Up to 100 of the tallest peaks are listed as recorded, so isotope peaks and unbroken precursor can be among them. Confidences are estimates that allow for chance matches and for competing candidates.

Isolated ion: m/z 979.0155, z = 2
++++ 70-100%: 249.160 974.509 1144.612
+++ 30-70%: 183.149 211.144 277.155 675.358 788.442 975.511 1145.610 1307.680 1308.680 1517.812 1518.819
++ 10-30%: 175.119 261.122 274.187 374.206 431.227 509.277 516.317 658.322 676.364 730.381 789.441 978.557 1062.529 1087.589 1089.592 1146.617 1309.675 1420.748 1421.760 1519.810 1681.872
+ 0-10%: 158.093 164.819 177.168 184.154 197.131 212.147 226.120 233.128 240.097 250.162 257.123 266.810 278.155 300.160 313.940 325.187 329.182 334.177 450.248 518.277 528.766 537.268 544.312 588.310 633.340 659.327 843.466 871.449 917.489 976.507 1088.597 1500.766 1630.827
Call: YIYPLYGLGELPQGFAR
Confidence: very strong, 99%
Elemental formula: C95H137N21O24; Theoretical neutral mass: 1956.0145 Da; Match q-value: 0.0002
Ion assignments: {"1144.612": "y(11)", "974.509": "y(9)", "249.160": "a(2)", "675.358": "y(6)", "1517.812": "y(14)", "1307.680": "y(12)", "1145.610": "y(11) iso1", "183.149": "int. PL-CO", "1518.819": "y(14) iso1", "1308.680": "y(12) iso1", "211.144": "int. PL", "788.442": "y(7)", "975.511": "y(9) iso1", "277.155": "b(2)", "676.364": "y(6) iso1", "261.122": "int. YP", "1420.748": "y(13)", "1519.810": "y(14) iso2", "374.206": "int. IYP", "1309.675": "y(12) iso2", "175.119": "y(1)", "789.441": "y(7) iso1", "1146.617": "y(11) iso2", "431.227": "int. PLYG", "1087.589": "y(10)", "1421.760": "y(13) iso1", "509.277": "a(4)", "250.162": "a(2) iso1", "537.268": "b(4)", "233.128": "int. YP-CO", "450.248": "y(4)", "917.489": "y(8)", "976.507": "y(9) iso2", "334.177": "int. LYG", "1088.597": "y(10) iso1", "544.312": "int. PLYGL", "226.120": "int. PQ", "212.147": "int. PL iso1", "278.155": "b(2) iso1", "158.093": "y(1)-NH3", "184.154": "int. PL-CO iso1"}

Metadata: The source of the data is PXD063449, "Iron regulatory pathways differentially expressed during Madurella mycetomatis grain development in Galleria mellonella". Source species: Madurella mycetomatis. Madurella mycetomatis grain formation was studied in a Galleria mellonella larval infection model by transcriptomics. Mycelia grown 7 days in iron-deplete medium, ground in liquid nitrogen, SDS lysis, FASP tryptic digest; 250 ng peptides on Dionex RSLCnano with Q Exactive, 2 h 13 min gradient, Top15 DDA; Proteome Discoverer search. Sample details: strain: MM55; material: mycelia; treatment: iron limitation; time: 7 days; medium: iron-deplete yeast nitrogen base with glucose and glutamine, pH 6.5; extract: SDS lysate, FASP tryptic digest. Protein cleavage by trypsin. MS2 spectra: HCD, acquired on Q Exactive.